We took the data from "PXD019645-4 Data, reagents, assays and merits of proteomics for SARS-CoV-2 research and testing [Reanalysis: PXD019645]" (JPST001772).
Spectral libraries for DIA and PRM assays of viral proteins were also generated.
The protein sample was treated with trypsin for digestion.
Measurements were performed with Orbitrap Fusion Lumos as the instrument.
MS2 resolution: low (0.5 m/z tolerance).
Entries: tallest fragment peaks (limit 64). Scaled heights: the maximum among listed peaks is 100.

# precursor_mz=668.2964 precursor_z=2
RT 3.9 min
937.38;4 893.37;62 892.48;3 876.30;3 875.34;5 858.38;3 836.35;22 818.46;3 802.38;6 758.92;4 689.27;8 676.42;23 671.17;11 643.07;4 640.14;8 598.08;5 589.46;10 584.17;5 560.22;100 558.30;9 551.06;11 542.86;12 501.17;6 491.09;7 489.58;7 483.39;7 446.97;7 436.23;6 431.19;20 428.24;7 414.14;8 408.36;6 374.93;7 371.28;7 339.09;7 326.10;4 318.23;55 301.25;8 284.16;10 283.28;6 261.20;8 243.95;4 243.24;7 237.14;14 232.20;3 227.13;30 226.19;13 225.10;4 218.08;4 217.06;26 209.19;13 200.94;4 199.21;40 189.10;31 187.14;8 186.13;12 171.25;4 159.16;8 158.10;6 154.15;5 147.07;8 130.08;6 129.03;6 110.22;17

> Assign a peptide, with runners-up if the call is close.
SEPEGC(cam)SGTIGNK - almost certain, 99%

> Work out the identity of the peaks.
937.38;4 [unknown] 893.37;62 [y9+] 892.48;3 [unknown] 876.30;3 [unknown] 875.34;5 [y9-H2O+] 858.38;3 [unknown] 836.35;22 [y8+] 818.46;3 [y8-H2O+] 802.38;6 [unknown] 758.92;4 [unknown] 689.27;8 [unknown] 676.42;23 [y7+] 671.17;11 [unknown] 643.07;4 [unknown] 640.14;8 [unknown] 598.08;5 [unknown] 589.46;10 [y6+] 584.17;5 [unknown] 560.22;100 [y11++] 558.30;9 [unknown] 551.06;11 [unknown] 542.86;12 [unknown] 501.17;6 [unknown] 491.09;7 [unknown] 489.58;7 [unknown] 483.39;7 [unknown] 446.97;7 [unknown] 436.23;6 [unknown] 431.19;20 [y4+] 428.24;7 [unknown] 414.14;8 [unknown] 408.36;6 [unknown] 374.93;7 [unknown] 371.28;7 [unknown] 339.09;7 [unknown] 326.10;4 [unknown] 318.23;55 [y3+] 301.25;8 [y3-NH3+] 284.16;10 [unknown] 283.28;6 [unknown] 261.20;8 [y2+] 243.95;4 [unknown] 243.24;7 [y2-H2O+] 237.14;14 [unknown] 232.20;3 [unknown] 227.13;30 [unknown] 226.19;13 [unknown] 225.10;4 [unknown] 218.08;4 [unknown] 217.06;26 [b2+] 209.19;13 [unknown] 200.94;4 [unknown] 199.21;40 [b2-H2O+] 189.10;31 [a2+] 187.14;8 [unknown] 186.13;12 [unknown] 171.25;4 [unknown] 159.16;8 [unknown] 158.10;6 [unknown] 154.15;5 [unknown] 147.07;8 [y1+] 130.08;6 [y1-NH3+] 129.03;6 [y1-H2O+] 110.22;17 [unknown]

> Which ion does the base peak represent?
Peak at m/z 560.22, assigned y11++: the last 11 residues (PEGCSGTIGNK), charge 2+.

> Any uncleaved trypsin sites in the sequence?
Missed sites: 0.

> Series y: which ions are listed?
y1, y2, y3, y4, y6, y7, y8, y9 and y11.

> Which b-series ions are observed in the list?
b2.